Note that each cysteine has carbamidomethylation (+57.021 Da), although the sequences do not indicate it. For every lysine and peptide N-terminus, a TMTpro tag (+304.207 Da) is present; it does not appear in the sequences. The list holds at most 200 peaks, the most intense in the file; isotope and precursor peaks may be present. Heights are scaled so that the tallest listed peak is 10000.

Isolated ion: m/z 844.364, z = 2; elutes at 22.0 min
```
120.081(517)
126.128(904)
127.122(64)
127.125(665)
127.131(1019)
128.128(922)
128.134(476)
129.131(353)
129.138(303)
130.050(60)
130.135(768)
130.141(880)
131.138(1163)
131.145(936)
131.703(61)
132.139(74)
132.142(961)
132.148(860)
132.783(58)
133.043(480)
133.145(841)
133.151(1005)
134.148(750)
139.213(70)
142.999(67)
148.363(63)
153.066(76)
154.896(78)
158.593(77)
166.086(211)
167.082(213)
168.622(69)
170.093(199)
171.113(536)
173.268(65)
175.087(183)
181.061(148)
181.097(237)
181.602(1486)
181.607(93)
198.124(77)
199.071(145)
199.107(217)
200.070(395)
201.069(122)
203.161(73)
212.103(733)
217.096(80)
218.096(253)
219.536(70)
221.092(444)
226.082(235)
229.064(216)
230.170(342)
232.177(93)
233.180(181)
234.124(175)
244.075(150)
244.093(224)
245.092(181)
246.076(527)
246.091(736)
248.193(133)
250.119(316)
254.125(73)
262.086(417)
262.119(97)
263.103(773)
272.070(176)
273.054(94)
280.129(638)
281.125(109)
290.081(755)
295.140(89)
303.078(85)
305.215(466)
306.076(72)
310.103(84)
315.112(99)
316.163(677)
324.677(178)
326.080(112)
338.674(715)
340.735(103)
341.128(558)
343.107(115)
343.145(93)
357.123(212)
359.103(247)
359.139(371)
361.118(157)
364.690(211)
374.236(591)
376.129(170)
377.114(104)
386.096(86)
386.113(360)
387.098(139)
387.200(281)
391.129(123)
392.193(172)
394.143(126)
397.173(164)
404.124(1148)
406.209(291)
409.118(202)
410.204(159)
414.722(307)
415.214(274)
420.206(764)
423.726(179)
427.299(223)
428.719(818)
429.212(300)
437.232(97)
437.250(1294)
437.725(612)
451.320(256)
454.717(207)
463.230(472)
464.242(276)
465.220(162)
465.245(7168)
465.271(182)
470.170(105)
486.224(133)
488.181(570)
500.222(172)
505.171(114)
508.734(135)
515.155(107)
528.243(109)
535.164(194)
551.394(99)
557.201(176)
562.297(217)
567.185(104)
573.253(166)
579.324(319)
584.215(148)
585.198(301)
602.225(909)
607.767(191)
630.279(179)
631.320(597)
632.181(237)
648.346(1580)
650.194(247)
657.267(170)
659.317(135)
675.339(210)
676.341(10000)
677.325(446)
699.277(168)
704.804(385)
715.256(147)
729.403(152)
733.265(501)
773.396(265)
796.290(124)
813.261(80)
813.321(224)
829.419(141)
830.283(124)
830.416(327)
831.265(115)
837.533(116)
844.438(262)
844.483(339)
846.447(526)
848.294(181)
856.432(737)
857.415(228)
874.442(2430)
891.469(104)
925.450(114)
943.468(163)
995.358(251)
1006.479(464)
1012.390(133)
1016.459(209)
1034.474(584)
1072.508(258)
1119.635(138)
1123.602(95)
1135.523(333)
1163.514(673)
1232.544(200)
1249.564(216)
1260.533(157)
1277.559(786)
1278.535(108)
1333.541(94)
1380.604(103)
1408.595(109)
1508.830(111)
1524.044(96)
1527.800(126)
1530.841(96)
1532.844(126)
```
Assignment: CPNPTCENMNF
Conf.: confident, 99%
Elemental formula: C63[13C]7H107N17[15N]2O23S3
Calculated mass: 1686.7125 Da
Matched intensity: 67%
Backbone bonds with an ion: 10 of 10
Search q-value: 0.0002
Order not fixed by the main ion series: none
Peak annotations: 120.081 = imm F; 126.128 = reporter; 127.122 = reporter; 127.125 = reporter; 127.131 = reporter; 128.128 = reporter; 128.134 = reporter; 129.131 = reporter; 129.138 = reporter; 130.135 = reporter; 130.141 = reporter; 131.138 = reporter; 131.145 = reporter; 132.139 = reporter; 132.142 = reporter; 132.148 = reporter; 133.043 = imm C(cam); 133.145 = reporter; 133.151 = reporter; 134.148 = reporter; 166.086 = y1; 171.113 = int. PT-CO; 181.097 = int. PT-H2O; 199.107 = int. PT; 212.103 = int. PN; 218.096 = int. NM-CO; 226.082 = int. EN-H2O; 244.075 = int. TC-H2O; 244.093 = int. EN; 246.091 = int. NM; 262.086 = int. TC; 262.119 = y2-H2O; 263.103 = y2-NH3; 272.070 = int. CE-H2O; 280.129 = y2; 290.081 = int. CE; 305.215 = cleaved tag; 341.128 = int. PTC-H2O; 359.139 = int. PTC; 386.113 = int. CEN-H2O; 391.129 = int. TCE; 394.143 = y3-NH3; 404.124 = int. CEN; 410.204 = int. PNPT; 437.250 = a1; 465.245 = b1; 488.181 = int. PTCE; 505.171 = int. TCEN; 535.164 = int. CENM; 562.297 = b2; 602.225 = int. PTCEN; 648.346 = a3; 659.317 = b3-NH3; 676.341 = b3; 699.277 = int. PNPTCE; 733.265 = int. PTCENM; 773.396 = b4; 846.447 = a5; 856.432 = b5-H2O; 857.415 = b5-NH3; 874.442 = b5; 995.358 = y8-NH3; 1006.479 = a6; 1012.390 = y8; 1016.459 = b6-H2O; 1034.474 = b6; 1135.523 = a7; 1163.514 = b7; 1249.564 = a8; 1260.533 = b8-NH3; 1277.559 = b8; 1380.604 = a9; 1408.595 = b9

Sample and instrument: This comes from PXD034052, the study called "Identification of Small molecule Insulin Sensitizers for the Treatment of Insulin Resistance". Material from Mus musculus was analysed. Experimental condition: multiplex: pooled TMTpro-16plex channels of mixed experimental conditions. Proteolytic enzyme: trypsin. Mass spectrometer Orbitrap Eclipse, fragmentation HCD.